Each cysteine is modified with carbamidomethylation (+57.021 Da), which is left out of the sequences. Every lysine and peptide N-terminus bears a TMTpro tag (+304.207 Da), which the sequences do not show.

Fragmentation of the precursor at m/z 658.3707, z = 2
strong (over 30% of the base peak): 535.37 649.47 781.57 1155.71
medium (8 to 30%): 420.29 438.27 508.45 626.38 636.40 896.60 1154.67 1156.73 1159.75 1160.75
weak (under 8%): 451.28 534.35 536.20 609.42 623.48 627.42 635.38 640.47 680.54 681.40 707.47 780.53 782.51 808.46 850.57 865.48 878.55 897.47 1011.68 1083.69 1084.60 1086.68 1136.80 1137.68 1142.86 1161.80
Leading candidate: DDTATGK
Estimated probability: 99%
Modifications: only the fixed ones; Bonds covered: 6 of 6; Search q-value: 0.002; Neutral mass: 1314.727 Da; Order taken from the database: none
Identified fragments:
420.29 → b1
451.28 → y1
508.45 → y2
535.37 → b2
536.20 → b2 M+1
609.42 → y3
636.40 → b3
649.47 → prec-H2O++
680.54 → y4
681.40 → y4 M+1
707.47 → b4
780.53 → a5
781.57 → y5
782.51 → y5 M+1
808.46 → b5
865.48 → b6
878.55 → y6-H2O
896.60 → y6
897.47 → y6 M+1

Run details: The sample was sourced from Streptomyces venezuelae. Sample conditions: strain: NRRL B-65442; material: mycelium from agar colonies; time: 5 days; mixed channels: wild type and mtrA deletion, each on MYM agar and R2YE agar; genome: NZ_CP018074.1. Digestion: trypsin. Which instrument and fragmentation? Orbitrap Eclipse and CID. Fragment masses are of low resolution, good to about 0.5 m/z.